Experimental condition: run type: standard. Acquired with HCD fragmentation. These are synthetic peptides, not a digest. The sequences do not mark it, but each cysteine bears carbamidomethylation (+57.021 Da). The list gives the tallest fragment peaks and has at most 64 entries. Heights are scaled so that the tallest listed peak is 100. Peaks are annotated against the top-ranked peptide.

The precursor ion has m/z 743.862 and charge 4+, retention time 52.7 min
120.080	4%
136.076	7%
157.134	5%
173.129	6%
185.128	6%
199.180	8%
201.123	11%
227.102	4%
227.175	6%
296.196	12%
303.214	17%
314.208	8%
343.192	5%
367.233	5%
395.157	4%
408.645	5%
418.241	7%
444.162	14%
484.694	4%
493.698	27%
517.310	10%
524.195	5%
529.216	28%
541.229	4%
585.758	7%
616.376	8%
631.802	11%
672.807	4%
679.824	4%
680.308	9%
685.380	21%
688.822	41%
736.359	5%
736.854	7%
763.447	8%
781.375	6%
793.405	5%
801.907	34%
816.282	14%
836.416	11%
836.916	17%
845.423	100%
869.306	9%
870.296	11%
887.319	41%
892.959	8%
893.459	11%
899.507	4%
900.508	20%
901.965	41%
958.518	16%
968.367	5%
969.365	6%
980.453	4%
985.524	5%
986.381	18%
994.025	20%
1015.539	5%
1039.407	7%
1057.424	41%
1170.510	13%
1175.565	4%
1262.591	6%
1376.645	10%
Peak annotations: 303.21 [y2 +RK], 418.24 [y3 +D], 517.31 [y4 +V], 616.38 [y5 +V], 763.45 [y6 +F], 900.51 [y7 +H], 1015.54 [y8 +D], 1175.57 [y9 +C], 1262.59 [y10 +S], 631.80 [y10²⁺], 1376.65 [y11 +N], 688.82 [y11²⁺], 801.91 [y13²⁺ +LI], 845.42 [y14²⁺ +S], 901.97 [y15²⁺ +L], 994.03 [y17²⁺ +AL], 541.23 [b5], 816.28 [b7 +CD], 887.32 [b8 +A], 986.38 [b9 +V], 1057.42 [b10 +A], 1170.51 [b11 +L], 680.31 [y11-NH3²⁺], 736.36 [y12-H2O²⁺], 736.85 [y12-NH3²⁺], 836.42 [y14-H2O²⁺], 836.92 [y14-NH3²⁺], 892.96 [y15-H2O²⁺], 893.46 [y15-NH3²⁺], 395.16 [b4-NH3], 524.20 [b5-NH3], 869.31 [b8-H2O], 870.30 [b8-NH3], 969.37 [b9-NH3], 1039.41 [b10-H2O], 157.13 [internal-AL-CO], 173.13 [internal-LS-CO], 185.13 [internal-AL], 199.18 [internal-LL-CO], 201.12 [internal-LS], 227.10 [internal-PE], 227.18 [internal-LL], 296.20 [internal-LLS-H2O], 314.21 [internal-LLS], 120.08 [immonium F]
Call: QGPEECDAVALLSLINSCDHFVVDRK, 99%
Chemical formula: C126H202N36O43S2 | Monoisotopic mass: 2971.4168 Da | Explained intensity: 78% | Bonds covered: 18 of 25 | Neutral mass: 2971.419 Da